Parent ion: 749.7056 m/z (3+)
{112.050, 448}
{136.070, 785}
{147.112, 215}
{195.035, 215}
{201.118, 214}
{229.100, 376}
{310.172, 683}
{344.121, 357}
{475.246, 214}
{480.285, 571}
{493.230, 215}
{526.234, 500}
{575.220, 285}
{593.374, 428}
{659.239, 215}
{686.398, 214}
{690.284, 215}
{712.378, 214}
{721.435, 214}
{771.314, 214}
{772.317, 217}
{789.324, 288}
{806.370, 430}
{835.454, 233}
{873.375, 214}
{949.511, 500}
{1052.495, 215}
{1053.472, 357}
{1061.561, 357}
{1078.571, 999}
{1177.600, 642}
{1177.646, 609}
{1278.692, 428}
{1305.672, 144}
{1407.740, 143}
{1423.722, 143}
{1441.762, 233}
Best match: NNDYSLVYTVENNQLGLYK, probability 99%
Chemical formula: C100H151N25O34 | Mass error: +4.2 ppm | Intensity explained: 53% | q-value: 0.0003 | Source protein: Uncharacterized sulfatase YdeN (ydeN, P77318) | Position in protein: 487-505 | Protein's organism: Escherichia coli | Neutral mass: 2246.095 Da
Peak assignments: 147.112 [y1 +K]; 310.172 [y2 +Y]; 480.285 [y4 +GL]; 593.374 [y5 +L]; 721.435 [y6 +Q]; 835.454 [y7 +N]; 949.511 [y8 +N]; 1078.571 [y9 +E]; 1177.600 [y10 +V]; 1278.692 [y11 +T]; 344.121 [b3 +NND]; 806.370 [b7]; 1423.722 [y12-H2O]; 712.378 [y12-H2O++]; 690.284 [b6-NH3]; 1053.472 [b9-NH3]; 493.230 [int YTVE]

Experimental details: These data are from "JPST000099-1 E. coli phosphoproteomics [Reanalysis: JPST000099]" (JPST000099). Organism of origin: Escherichia coli. Sample conditions: extract: phosphopeptide enrichment. For digestion, trypsin was used. Tandem mass spectra were obtained on TripleTOF 5600.